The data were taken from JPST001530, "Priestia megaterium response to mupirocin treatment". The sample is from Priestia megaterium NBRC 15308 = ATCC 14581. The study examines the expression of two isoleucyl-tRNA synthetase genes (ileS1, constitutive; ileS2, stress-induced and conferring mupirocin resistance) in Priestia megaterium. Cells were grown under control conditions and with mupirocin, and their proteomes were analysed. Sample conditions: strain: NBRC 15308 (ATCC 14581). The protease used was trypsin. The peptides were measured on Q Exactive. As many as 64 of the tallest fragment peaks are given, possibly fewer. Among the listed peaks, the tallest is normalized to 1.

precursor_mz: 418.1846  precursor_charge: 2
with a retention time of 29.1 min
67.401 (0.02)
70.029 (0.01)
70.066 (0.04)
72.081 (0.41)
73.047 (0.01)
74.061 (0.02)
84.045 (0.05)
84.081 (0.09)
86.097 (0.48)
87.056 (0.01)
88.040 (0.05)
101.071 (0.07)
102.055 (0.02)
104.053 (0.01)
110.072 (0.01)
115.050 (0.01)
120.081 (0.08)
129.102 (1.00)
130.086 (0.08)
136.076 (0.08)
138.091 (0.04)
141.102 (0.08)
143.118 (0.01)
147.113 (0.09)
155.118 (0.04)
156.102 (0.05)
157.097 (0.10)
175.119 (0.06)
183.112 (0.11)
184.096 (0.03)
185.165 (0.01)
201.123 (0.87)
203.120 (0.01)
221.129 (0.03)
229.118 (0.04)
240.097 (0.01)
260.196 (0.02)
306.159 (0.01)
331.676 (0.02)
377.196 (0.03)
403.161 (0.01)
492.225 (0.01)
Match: DLDDAMR
Est. probability: 98%
Mods: none | Elemental formula: C32H54N10O14S | Monoisotopic mass: 834.3542 Da | Explained intensity: 37% | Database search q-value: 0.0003 | Measured neutral mass: 834.355 Da
Assigned peaks:
175.119	y(1)
306.159	y(2)
377.196	y(3)
492.225	y(4)
229.118	b(2)
88.040	a(1)
201.123	a(2)
86.097	L/I immonium
104.053	M immonium